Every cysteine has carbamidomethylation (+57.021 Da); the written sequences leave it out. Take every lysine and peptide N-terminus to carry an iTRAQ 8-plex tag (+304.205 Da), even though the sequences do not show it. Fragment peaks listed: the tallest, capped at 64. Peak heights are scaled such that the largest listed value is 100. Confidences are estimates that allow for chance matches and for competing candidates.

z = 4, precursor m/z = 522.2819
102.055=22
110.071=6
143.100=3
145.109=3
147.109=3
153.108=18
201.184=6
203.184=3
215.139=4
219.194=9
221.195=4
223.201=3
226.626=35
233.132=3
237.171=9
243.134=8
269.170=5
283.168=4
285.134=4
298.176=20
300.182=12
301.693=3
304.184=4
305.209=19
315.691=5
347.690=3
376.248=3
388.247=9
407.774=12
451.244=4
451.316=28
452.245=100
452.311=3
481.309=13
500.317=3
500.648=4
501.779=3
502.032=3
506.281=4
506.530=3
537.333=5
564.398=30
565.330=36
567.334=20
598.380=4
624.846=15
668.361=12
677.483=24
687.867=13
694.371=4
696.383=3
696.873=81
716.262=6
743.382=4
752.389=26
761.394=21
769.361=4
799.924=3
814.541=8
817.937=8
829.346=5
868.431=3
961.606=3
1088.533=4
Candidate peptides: {"M(+15.99)IEGSDGDFHLLK": 0.99}
Monoisotopic mass: 2085.1026 Da | Precursor mass error: -2.0 ppm | Intensity explained: 70% | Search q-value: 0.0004 | Species: Phaeodactylum tricornutum | Neutral mass: 2085.098 Da | Residues whose order the peaks leave open: G7-D8
Peak annotations:
102.055=22 (imm. E)
110.071=6 (imm. H)
143.100=3 (unassigned)
145.109=3 (unassigned)
147.109=3 (unassigned)
153.108=18 (unassigned)
201.184=6 (unassigned)
203.184=3 (unassigned)
215.139=4 (internal IE-CO)
219.194=9 (unassigned)
221.195=4 (unassigned)
223.201=3 (unassigned)
226.626=35 (unassigned)
233.132=3 (unassigned)
237.171=9 (unassigned)
243.134=8 (internal IE)
269.170=5 (unassigned)
283.168=4 (unassigned)
285.134=4 (internal FH)
298.176=20 (unassigned)
300.182=12 (unassigned)
301.693=3 (unassigned)
304.184=4 (unassigned)
305.209=19 (intact tag)
315.691=5 (unassigned)
347.690=3 (unassigned)
376.248=3 (unassigned)
388.247=9 (unassigned)
407.774=12 (y4²⁺)
451.244=4 (unassigned)
451.316=28 (y1)
452.245=100 (b1)
452.311=3 (unassigned)
481.309=13 (y5²⁺)
500.317=3 (unassigned)
500.648=4 (unassigned)
501.779=3 (unassigned)
502.032=3 (unassigned)
506.281=4 (prec-CH4SO⁴⁺)
506.530=3 (prec-CH4SO⁴⁺+i)
537.333=5 (a2)
564.398=30 (y2)
565.330=36 (b2)
567.334=20 (y7²⁺)
598.380=4 (unassigned)
624.846=15 (y8²⁺)
668.361=12 (y9²⁺)
677.483=24 (y3)
687.867=13 (y10-H2O²⁺)
694.371=4 (b3)
696.383=3 (unassigned)
696.873=81 (y10²⁺)
716.262=6 (unassigned)
743.382=4 (unassigned)
752.389=26 (y11-H2O²⁺)
761.394=21 (y11²⁺)
769.361=4 (unassigned)
799.924=3 (unassigned)
814.541=8 (y4)
817.937=8 (y12²⁺)
829.346=5 (unassigned)
868.431=3 (unassigned)
961.606=3 (y5)
1088.533=4 (unassigned)

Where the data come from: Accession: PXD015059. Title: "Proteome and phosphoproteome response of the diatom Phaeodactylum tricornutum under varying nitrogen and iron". Species of origin: Phaeodactylum tricornutum. Conditions of this sample: material: cells. Digestion protease: trypsin. The instrument was LTQ Orbitrap Velos.